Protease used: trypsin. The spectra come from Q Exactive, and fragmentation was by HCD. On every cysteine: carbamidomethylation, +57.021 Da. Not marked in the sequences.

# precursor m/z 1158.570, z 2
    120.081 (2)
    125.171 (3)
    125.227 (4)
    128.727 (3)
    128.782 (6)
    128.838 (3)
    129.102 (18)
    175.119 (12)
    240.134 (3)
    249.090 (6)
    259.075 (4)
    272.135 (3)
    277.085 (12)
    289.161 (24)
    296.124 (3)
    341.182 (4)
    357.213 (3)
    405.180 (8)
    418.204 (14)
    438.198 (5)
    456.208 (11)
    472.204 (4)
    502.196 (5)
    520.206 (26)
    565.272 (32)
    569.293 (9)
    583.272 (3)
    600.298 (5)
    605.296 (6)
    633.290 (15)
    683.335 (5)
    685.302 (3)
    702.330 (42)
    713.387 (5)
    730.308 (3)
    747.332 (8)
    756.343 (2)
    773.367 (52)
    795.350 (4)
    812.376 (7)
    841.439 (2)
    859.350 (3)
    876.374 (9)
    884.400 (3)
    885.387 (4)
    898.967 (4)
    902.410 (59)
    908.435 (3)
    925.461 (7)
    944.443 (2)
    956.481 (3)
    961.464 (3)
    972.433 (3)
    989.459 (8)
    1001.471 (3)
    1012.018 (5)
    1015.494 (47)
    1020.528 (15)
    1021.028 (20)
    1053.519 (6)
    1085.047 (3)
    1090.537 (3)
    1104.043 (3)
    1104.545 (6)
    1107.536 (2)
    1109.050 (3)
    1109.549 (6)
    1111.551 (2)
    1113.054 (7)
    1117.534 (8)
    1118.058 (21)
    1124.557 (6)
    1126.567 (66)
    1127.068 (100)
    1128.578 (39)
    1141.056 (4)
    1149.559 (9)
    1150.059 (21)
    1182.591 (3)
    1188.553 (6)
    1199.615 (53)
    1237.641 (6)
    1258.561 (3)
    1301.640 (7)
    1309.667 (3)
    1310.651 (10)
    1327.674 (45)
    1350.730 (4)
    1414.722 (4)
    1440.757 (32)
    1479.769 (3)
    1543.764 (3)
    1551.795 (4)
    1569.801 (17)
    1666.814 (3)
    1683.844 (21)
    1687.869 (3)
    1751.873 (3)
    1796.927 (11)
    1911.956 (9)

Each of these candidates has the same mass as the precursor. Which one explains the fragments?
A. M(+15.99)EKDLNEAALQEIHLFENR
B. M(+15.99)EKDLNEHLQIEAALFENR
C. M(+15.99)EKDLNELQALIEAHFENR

C, that is, M(+15.99)EKDLNELQALIEAHFENR.

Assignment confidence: 99%
Fragment matches:
m/z 1127.068: precursor-CH4SO++ iso1
m/z 1126.567: precursor-CH4SO++
m/z 902.410: y_7
m/z 1199.615: y_10
m/z 773.367: y_6
m/z 1015.494: y_8
m/z 1327.674: y_11
m/z 702.330: y_5
m/z 1128.578: y_9
m/z 565.272: y_4
m/z 1440.757: y_12
m/z 520.206: b_4
m/z 289.161: y_2
m/z 1683.844: y_14
m/z 1150.059: precursor-NH3++
m/z 1021.028: y_17++ iso1
m/z 1569.801: y_13
m/z 633.290: b_5
m/z 1020.528: y_17++
m/z 418.204: y_3
m/z 277.085: b_2
m/z 175.119: y_1
m/z 456.208: b_4-CH4SO
m/z 1796.927: y_15
m/z 1310.651: y_11-NH3
m/z 876.374: b_7
m/z 1911.956: y_16
m/z 569.293: b_5-CH4SO
m/z 1149.559: precursor-H2O++
m/z 989.459: b_8
m/z 405.180: b_3
m/z 747.332: b_6
m/z 812.376: b_7-CH4SO
m/z 925.461: b_8-CH4SO
m/z 1301.640: b_11
m/z 1237.641: b_11-CH4SO
m/z 605.296: a_5
m/z 1053.519: b_9-CH4SO
m/z 1124.557: b_10-CH4SO
m/z 249.090: a_2
m/z 1188.553: b_10
m/z 502.196: b_4-H2O
m/z 683.335: b_6-CH4SO
m/z 1012.018: y_17-NH3++
m/z 898.967: y_15++
m/z 1350.730: b_12-CH4SO
m/z 1414.722: b_12
m/z 1551.795: y_13-H2O
m/z 341.182: b_3-CH4SO
m/z 885.387: y_7-NH3
m/z 259.075: b_2-H2O
m/z 472.204: int. DLNE
m/z 956.481: y_16++
m/z 859.350: b_7-NH3
m/z 1666.814: y_14-NH3
m/z 1182.591: y_10-NH3
m/z 884.400: y_7-H2O
m/z 272.135: y_2-NH3
m/z 961.464: a_8
m/z 1309.667: y_11-H2O
m/z 1085.047: y_18++
m/z 357.213: int. KDL
m/z 685.302: y_5-NH3
m/z 1479.769: b_13-CH4SO
m/z 1751.873: b_15
m/z 1543.764: b_13
m/z 972.433: b_8-NH3
m/z 730.308: b_6-NH3
m/z 1687.869: b_15-CH4SO
m/z 1111.551: y_9-NH3
m/z 120.081: immonium F
m/z 756.343: y_6-NH3